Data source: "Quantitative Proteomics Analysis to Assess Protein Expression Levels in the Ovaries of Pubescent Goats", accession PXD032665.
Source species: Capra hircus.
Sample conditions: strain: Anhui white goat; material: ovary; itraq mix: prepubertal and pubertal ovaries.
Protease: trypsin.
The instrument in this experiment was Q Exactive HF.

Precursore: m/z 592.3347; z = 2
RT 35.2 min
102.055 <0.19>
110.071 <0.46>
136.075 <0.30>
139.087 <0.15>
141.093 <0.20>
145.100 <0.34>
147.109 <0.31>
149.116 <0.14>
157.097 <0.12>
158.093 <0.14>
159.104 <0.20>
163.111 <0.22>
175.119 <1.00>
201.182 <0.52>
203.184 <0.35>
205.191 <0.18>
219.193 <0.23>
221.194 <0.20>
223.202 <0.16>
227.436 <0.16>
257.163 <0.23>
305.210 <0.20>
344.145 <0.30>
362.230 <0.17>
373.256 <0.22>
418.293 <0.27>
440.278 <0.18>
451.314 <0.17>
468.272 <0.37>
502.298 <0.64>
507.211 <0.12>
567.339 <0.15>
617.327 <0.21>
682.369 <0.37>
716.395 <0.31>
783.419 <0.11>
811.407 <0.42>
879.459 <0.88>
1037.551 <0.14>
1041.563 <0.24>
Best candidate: (itraq8)-YVDEVVR - firm
Elemental formula: C46[13C]7H86N13[15N]O16
Mass error: -0.2 ppm
Explained intensity: 47%
Bonds covered: 5 of 6
From protein: choline-phosphate cytidylyltransferase (PCYT1A, A0A452F7J3)
Protein positions: 141-147
Organism: Capra hircus
Neutral mass: 1182.655 Da
Matched peaks: 102.06 imm E | 136.08 imm Y | 158.09 y1-17 | 175.12 y1 | 257.16 y2-17 | 305.21 cleaved tag | 344.15 internal-VDE | 373.26 y3 | 440.28 a1 | 468.27 b1 | 502.30 y4 | 567.34 b2 | 617.33 y5 | 682.37 b3 | 716.40 y6 | 783.42 a4 | 811.41 b4